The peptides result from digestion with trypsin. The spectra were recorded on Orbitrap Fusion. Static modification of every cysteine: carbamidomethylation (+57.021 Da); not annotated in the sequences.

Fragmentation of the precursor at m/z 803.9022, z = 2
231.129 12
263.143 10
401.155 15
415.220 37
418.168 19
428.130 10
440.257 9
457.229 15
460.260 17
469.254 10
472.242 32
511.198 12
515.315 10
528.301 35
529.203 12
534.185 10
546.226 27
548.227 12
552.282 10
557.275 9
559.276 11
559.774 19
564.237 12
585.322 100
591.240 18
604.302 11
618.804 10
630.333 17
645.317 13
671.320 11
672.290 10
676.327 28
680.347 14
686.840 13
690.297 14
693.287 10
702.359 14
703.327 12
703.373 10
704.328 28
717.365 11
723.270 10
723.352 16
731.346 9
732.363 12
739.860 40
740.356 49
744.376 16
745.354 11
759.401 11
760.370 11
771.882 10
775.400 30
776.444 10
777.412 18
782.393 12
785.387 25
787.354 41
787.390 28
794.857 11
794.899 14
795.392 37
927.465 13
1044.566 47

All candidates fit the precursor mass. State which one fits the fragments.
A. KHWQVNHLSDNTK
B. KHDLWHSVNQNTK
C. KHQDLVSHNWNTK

B, that is, KHDLWHSVNQNTK. b and y ions matched to peaks: 2 for A, 8 for B and 2 for C.

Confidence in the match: 0.98
Interpreted peaks: y12^2 isotope (740.36), y12^2 (739.86), p-NH3^2 (795.39), b5 (680.35), p-H2O^2 (794.90), y8 (927.47), b9^2 (559.28), y11^2 (671.32), y5 (604.30), y6 (703.37), y9^2 (557.28), y12-NH3^2 (731.35)